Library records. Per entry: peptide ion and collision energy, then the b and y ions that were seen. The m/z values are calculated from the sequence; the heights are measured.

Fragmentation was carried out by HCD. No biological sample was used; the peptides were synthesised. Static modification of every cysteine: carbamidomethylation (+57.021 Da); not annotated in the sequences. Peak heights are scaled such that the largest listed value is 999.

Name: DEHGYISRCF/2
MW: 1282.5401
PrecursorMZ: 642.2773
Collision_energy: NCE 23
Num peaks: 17
166.0863 40 y1
326.1169 50 y2
382.1357 320 b3
439.1572 150 b4
479.7225 30 b8(2+)
482.2180 40 y3
520.2426 999 y8(2+)
559.7378 150 b9(2+)
569.2501 270 y4
584.7639 280 y9(2+)
602.2205 160 b5
682.3341 190 y5
715.3046 90 b6
845.3975 180 y6
902.4189 599 y7
958.4377 60 b8
1039.4778 40 y8

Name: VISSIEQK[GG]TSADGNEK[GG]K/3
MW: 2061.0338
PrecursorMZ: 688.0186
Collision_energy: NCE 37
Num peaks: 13
147.1128 509 y1
213.1598 759 b2
389.2507 639 y2
518.2933 310 y3
532.2543 170 y9(2+)
687.3490 370 b12(2+)
689.3577 999 y5
717.3526 370 y11(2+)
804.3846 460 y6
875.4218 240 y7
962.4537 639 y8
1063.5015 989 y9
1305.6393 290 y10

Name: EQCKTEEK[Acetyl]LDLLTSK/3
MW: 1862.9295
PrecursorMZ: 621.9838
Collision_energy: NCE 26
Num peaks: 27
147.1128 50 y1
234.1448 130 y2
258.1085 60 b2
335.1925 240 y3
395.2395 70 y7(2+)
418.1391 10 b3
448.2766 190 y4
480.2922 140 y8(2+)
538.2399 60 b8(2+)
544.8135 50 y9(2+)
561.3607 260 y5
594.7819 10 b9(2+)
647.2817 20 b5
652.2953 30 b10(2+)
659.8586 30 y11(2+)
676.3876 999 y6
723.9061 190 y12(2+)
776.3243 30 b6
789.4716 729 y7
803.9214 629 y13(2+)
867.9507 10 y14(2+)
905.3669 150 b7
959.5771 140 y8
1075.4724 20 b8
1088.6198 50 y9
1217.6624 10 y10
1318.7101 30 y11

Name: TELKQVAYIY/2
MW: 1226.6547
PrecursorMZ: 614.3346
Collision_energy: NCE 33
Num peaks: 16
182.0812 749 y1
231.0975 270 b2
295.1652 430 y2
344.1816 90 b3
350.2054 40 b6(2+)
385.7240 120 b7(2+)
458.2286 30 y3
467.2556 30 b8(2+)
472.2766 40 b4
529.2657 20 y4
600.3351 190 b5
699.4036 240 b6
770.4407 869 b7
884.4876 50 y7
933.5040 999 b8
1046.5880 70 b9

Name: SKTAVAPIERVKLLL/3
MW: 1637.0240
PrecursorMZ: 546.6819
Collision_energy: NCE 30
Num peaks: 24
132.1019 200 y1
216.1343 999 b2
245.1860 170 y2
317.1819 170 b3
328.1923 20 b7(2+)
358.2700 20 y3
388.2191 80 b4
486.3650 30 y4
487.2875 60 b5
540.8606 579 y9(2+)
558.3246 80 b6
576.3792 559 y10(2+)
625.9134 330 y11(2+)
640.8879 60 b12(2+)
661.4319 410 y12(2+)
697.4299 130 b13(2+)
711.9557 949 y13(2+)
741.5345 20 y6
753.9719 50 b14(2+)
870.5771 40 y7
983.6612 40 y8
1080.7140 519 y9
1151.7511 160 y10
1250.8195 30 y11